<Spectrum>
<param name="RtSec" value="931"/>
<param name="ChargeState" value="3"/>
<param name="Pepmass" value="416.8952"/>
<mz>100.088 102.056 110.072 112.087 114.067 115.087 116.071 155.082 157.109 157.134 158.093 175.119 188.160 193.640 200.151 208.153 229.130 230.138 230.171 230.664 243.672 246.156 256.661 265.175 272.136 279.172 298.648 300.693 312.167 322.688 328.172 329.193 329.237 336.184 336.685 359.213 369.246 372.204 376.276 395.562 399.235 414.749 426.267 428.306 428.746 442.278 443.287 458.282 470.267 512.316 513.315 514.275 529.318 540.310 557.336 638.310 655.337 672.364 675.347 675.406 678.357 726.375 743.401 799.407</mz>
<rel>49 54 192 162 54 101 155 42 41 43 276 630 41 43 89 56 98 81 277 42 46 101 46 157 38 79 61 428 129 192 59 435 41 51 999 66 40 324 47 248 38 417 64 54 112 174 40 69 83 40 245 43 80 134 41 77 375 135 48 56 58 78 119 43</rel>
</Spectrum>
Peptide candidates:
- [TMT6plex]-RGNDAIM[Oxidation]AR | 0.99
Chemical formula: C47[13C]4H90N17[15N]O16S
Calculated monoisotopic mass: 1247.6607 Da
Precursor error: +2.4 ppm
Explained intensity: 61%
Cleavages seen: 7 of 8
Annotated peaks:
112.087: Imm-R-NH3
157.109: y1-H2O
158.093: y1-NH3
175.119: y1
193.640: b1 2+
229.130: y2-NH3
230.171: cleaved tag
246.156: y2
279.172: b3 2+
328.172: b4-NH3 2+
329.193: y3-CH4SO
336.685: b4 2+
372.204: b5 2+
395.562: p-CH4SO 3+
426.267: b2-NH3
428.746: b6 2+
442.278: y4-CH4SO
513.315: y5-CH4SO
540.310: b3-NH3
557.336: b3
655.337: b4-NH3
672.364: b4
726.375: b5-NH3
743.401: b5
799.407: y8-CH4SO

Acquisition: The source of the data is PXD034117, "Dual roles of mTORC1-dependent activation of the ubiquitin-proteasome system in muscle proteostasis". The sample analysed here came from Mus musculus. The peptides result from digestion with trypsin. Instrument for these spectra: Q Exactive HF.